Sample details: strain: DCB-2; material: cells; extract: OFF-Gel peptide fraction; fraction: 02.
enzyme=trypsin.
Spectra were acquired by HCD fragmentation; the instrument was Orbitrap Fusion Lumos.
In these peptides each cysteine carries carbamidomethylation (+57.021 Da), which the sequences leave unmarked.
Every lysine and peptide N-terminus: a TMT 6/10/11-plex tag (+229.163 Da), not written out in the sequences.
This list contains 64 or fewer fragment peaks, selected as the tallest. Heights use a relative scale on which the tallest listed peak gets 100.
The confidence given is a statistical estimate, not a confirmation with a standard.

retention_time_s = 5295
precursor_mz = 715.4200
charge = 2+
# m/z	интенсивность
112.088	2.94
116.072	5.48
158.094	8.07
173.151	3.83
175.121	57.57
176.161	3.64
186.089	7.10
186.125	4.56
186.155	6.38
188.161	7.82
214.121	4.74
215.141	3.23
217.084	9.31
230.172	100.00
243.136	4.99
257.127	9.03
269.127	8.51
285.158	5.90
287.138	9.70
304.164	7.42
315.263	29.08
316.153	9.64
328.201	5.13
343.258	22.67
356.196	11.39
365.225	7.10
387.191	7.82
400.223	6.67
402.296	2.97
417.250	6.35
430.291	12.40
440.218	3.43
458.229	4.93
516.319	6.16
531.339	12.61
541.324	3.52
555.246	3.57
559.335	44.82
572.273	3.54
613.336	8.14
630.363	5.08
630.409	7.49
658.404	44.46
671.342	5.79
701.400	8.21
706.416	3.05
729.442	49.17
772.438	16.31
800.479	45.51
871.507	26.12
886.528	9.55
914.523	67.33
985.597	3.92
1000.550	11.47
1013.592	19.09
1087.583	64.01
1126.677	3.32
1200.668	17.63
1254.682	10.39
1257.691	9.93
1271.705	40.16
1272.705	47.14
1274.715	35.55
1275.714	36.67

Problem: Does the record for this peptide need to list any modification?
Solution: No, nothing to report.

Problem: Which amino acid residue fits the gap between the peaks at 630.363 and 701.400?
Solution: The spacing of 71.037 matches alanine (A), whose residue mass is 71.037.

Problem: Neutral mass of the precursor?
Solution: 1428.825 Da; that is (m/z − 1.00728) times 2.

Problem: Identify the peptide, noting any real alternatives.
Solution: ISEVAANVIER
Probability: 0.99

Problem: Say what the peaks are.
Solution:
m/z 230.17: whole tag
m/z 914.52: b_7
m/z 1087.58: y_10
m/z 175.12: y_1
m/z 729.44: b_5
m/z 800.48: b_6
m/z 559.34: b_3
m/z 658.40: b_4
m/z 315.26: a_1
m/z 871.51: y_8
m/z 343.26: b_1
m/z 1013.59: b_8
m/z 772.44: y_7
m/z 531.34: a_3
m/z 430.29: b_2
m/z 1000.55: y_9
m/z 356.20: int VAAN
m/z 287.14: y_2-NH3
m/z 316.15: int SEV
m/z 886.53: a_7
m/z 217.08: int SE
m/z 257.13: int AAN
m/z 701.40: y_6
m/z 613.34: y_5-NH3
m/z 158.09: y_1-NH3
m/z 387.19: int SEVA
m/z 630.41: a_4
m/z 304.16: y_2
m/z 186.09: int AN
m/z 400.22: y_3-NH3
m/z 417.25: y_3
m/z 516.32: y_4
m/z 285.16: int ANV
m/z 630.36: y_5
m/z 243.14: int IE
m/z 214.12: int NV
m/z 186.13: int NV-CO
m/z 985.60: a_8
m/z 541.32: b_3-H2O
m/z 1126.68: b_9
m/z 215.14: int IE-CO
m/z 706.42: parent-H2O^2+
m/z 402.30: a_2
m/z 112.09: immonium R-NH3